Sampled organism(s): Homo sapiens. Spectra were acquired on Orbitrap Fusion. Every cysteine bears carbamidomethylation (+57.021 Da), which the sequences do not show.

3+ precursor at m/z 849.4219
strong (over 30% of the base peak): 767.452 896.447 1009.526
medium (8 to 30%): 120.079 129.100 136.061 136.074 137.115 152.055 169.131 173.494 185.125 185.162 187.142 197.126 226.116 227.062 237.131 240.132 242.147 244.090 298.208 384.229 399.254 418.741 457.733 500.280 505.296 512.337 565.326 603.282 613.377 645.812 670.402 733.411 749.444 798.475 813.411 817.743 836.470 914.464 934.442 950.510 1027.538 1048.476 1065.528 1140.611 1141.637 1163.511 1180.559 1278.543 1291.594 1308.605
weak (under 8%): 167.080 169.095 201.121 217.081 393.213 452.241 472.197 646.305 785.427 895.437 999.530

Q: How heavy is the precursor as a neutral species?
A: The m/z less the proton mass (1.00728), all multiplied by 3, is 2545.244 Da.

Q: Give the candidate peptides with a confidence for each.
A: VLGR(+10)S(ph)PLTILQDDNS(ph)PGTLTLR(+10) (firm)

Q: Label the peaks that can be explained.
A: 185.125 -> y1+ +R(+10); 298.208 -> y2+ +L; 399.254 -> y3+ +T; 512.337 -> y4+ +L; 613.377 -> y5+ +T; 670.402 -> y6+ +G; 767.452 -> y7+ +P; 384.229 -> y7++; 934.442 -> y8+ +S(ph); 1048.476 -> y9+ +N; 1163.511 -> y10+ +D; 1278.543 -> y11+ +D; 603.282 -> b5+; 813.411 -> b7+ +PL; 914.464 -> b8+ +T; 457.733 -> b8++; 1027.538 -> b9+ +I; 1140.611 -> b10+ +L; 749.444 -> y7-H2O+; 836.470 -> y8-H3PO4+; 418.741 -> y8-H3PO4++; 950.510 -> y9-H3PO4+; 1065.528 -> y10-H3PO4+; 1180.559 -> y11-H3PO4+; 1308.605 -> y12-H3PO4+; 505.296 -> b5-H3PO4+; 896.447 -> b8-H2O+; 1009.526 -> b9-H2O+; 185.162 -> a2+; 785.427 -> a7+; 242.147 -> int(LQ); 244.090 -> int(QD); 472.197 -> int(LQDD)

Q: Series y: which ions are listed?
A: y1, y2, y3, y4, y5, y6, y7, y8, y9, y10 and y11.

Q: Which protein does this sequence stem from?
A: Cell division cycle-associated protein 3 (CDCA3, Q99618), residues 195 to 216.